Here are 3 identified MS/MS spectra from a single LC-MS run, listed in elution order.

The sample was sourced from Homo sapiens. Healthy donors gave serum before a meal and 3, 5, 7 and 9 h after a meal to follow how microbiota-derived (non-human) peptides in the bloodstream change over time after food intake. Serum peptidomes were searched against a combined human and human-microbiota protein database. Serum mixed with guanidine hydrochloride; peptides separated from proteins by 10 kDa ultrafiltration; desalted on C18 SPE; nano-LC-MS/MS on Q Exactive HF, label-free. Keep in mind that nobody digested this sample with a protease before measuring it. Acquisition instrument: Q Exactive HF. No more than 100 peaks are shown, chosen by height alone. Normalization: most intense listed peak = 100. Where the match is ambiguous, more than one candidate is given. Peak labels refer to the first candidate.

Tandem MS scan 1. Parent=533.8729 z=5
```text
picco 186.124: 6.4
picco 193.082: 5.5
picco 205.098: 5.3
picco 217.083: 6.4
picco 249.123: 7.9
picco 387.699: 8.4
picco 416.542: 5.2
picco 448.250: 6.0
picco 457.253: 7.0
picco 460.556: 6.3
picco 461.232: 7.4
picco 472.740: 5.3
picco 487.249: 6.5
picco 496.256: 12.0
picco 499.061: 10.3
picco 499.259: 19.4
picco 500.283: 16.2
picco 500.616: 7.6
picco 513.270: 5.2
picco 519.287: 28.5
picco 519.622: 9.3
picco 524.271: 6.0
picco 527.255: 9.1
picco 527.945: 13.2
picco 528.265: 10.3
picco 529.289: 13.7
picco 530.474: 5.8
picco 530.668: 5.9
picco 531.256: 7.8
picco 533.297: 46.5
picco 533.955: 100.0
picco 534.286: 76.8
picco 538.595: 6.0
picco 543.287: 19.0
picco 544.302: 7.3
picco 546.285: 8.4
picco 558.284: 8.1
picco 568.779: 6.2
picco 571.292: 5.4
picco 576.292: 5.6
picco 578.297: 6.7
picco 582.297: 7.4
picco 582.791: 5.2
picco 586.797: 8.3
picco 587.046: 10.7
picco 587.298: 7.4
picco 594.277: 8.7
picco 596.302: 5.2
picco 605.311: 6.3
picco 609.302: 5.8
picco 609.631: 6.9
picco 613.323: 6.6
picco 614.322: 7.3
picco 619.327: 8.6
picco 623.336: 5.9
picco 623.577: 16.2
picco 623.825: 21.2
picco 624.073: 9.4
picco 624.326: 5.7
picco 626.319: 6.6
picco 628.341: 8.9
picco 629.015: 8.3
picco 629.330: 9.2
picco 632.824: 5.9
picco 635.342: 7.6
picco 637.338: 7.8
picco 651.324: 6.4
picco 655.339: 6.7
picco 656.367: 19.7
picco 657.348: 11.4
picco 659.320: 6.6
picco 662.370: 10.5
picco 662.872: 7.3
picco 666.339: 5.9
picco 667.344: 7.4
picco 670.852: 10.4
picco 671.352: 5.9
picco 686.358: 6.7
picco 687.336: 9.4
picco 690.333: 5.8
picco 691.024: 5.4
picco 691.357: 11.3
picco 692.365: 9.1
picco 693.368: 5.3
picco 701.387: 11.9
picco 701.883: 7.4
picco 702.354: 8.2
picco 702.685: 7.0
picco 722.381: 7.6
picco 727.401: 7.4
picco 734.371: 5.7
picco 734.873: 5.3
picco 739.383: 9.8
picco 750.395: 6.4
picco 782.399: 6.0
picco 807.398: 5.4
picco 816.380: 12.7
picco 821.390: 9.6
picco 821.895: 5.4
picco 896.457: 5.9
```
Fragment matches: 635.342 y6; 896.457 y9; 582.297 y16+++; 527.255 b5; 655.339 b6; 461.232 b8++; 568.779 b10++; 632.824 b11++; 690.333 b12++; 460.556 b12+++; 821.390 b14++; 739.383 b20+++; 807.398 b22+++; 637.338 b6-H2O; 387.699 b7-H2O++; 530.474 prec-NH3^5; 821.895 b14++ iso1
Sequences that fit:
1. (-17.03)-QGKTEKHESQKDYVKGFGGKFGVQ (very high)
Calculated mass: 2664.3296 Da | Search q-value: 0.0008 | Organism: Homo sapiens

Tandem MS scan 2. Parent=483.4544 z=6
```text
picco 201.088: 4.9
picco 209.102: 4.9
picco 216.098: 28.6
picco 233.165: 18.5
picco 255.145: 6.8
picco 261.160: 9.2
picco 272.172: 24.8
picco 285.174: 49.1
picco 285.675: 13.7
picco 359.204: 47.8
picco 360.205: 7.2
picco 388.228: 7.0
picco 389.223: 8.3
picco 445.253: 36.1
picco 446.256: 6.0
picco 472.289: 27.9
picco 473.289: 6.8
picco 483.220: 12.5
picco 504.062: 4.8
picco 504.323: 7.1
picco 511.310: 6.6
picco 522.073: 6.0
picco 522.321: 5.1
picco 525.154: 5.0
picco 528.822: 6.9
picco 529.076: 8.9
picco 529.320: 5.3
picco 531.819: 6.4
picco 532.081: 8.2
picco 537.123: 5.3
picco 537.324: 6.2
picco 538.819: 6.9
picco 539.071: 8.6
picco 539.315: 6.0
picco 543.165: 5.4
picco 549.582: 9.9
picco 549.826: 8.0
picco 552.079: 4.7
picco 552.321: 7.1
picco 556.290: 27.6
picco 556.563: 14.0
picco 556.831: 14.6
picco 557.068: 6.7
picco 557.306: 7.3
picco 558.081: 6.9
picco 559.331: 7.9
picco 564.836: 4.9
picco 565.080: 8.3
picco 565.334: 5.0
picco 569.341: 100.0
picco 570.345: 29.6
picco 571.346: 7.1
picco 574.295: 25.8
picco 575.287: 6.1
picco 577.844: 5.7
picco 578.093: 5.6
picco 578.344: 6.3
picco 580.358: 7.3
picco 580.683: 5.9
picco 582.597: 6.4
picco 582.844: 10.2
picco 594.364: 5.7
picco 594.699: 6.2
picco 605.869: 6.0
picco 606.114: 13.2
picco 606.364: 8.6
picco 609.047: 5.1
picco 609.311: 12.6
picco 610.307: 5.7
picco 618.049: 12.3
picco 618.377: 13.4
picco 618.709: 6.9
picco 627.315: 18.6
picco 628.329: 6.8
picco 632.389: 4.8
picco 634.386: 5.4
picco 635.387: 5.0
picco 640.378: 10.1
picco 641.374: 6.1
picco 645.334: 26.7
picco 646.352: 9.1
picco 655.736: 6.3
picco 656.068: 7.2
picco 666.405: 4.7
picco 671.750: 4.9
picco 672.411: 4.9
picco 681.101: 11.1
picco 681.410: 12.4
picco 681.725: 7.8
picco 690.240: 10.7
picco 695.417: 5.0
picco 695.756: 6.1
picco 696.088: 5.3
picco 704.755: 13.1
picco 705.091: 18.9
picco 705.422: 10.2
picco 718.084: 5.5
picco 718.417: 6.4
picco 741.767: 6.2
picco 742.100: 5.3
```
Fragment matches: 272.172 y2; 359.204 y3; 472.289 y4; 569.341 y5; 285.174 y5++; 640.378 y6; 389.223 y7++; 216.098 b2; 255.145 y2-NH3; 285.675 y5++ iso1; 360.205 y3 iso1; 473.289 y4 iso1; 570.345 y5 iso1; 571.346 y5 iso2
Sequences that fit:
1. SQFLIKTRKKKKEKHTHHAPLSPR (high)
Calculated mass: 2894.6831 Da | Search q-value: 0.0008 | Organism: Homo sapiens

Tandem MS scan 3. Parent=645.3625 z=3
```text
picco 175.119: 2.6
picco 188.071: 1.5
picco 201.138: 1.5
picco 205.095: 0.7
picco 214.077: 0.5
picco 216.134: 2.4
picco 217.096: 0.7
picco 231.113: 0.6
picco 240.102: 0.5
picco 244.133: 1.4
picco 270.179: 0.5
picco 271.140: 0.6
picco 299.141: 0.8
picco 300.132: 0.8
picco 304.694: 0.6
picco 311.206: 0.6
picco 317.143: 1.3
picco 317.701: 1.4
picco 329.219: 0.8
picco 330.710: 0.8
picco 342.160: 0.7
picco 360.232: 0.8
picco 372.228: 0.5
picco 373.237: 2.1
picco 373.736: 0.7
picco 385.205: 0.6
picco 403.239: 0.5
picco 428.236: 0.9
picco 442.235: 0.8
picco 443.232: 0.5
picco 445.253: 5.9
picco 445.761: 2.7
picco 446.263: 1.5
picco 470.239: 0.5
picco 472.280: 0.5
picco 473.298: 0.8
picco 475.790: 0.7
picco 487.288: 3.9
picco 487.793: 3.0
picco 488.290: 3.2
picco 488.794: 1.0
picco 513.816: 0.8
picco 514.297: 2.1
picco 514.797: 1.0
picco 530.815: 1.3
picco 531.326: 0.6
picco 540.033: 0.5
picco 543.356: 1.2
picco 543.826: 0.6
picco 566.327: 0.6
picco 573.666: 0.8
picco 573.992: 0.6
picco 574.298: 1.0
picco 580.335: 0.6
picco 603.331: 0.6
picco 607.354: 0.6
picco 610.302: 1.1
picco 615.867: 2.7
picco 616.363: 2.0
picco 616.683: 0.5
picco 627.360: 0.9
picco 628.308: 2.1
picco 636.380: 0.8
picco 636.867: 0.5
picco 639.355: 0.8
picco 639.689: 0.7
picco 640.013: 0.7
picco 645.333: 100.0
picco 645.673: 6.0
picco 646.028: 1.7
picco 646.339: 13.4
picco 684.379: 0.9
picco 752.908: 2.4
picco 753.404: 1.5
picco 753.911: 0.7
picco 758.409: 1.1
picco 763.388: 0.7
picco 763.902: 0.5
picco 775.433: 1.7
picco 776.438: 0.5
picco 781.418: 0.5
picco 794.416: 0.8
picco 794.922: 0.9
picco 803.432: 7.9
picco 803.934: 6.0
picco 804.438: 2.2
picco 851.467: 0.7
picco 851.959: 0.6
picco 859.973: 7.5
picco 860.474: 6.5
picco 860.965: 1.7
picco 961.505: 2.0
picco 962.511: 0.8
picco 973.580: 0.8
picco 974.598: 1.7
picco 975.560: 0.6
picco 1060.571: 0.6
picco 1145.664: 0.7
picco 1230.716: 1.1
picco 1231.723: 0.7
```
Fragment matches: 175.119 y1; 775.433 y7; 961.505 y8; 684.379 y11++; 752.908 y12++; 803.432 y13++; 859.973 y14++; 216.134 b2; 329.219 b3; 973.580 b8; 487.288 b8++; 580.335 b9++; 758.409 y7-NH3; 794.922 y13-NH3++; 851.467 y14-NH3++; 311.206 b3-H2O; 639.355 prec-H2O+++; 487.793 b8++ iso1; 639.689 prec-H2O+++ iso1; 753.404 y12++ iso1; 753.911 y12++ iso2; 776.438 y7 iso1; 803.934 y13++ iso1; 804.438 y13++ iso2; 860.474 y14++ iso1; 962.511 y8 iso1
Sequences that fit:
1. SKITHRIHWESASLLR (very high)
Calculated mass: 1933.0646 Da | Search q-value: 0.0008 | Organism: Homo sapiens